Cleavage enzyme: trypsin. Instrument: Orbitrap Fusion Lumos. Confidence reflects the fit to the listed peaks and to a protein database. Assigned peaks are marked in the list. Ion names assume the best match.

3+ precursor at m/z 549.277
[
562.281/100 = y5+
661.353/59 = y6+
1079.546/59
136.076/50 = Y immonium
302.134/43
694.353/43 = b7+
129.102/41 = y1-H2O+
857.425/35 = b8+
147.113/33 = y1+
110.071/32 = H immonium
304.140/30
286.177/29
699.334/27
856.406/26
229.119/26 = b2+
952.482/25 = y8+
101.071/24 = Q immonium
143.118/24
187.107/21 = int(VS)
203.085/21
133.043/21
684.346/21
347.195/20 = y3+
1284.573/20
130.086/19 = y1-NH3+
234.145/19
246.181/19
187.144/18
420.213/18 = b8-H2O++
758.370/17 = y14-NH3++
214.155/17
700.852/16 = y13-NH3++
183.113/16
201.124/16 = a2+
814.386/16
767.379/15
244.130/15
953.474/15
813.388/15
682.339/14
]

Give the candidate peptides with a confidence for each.
LDAGHTVYQVSQAEK
How sure: 99%
Other contenders: none found

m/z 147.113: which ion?
m/z 147.113 is due to y1+, that is, the last residue (K), charge 1+.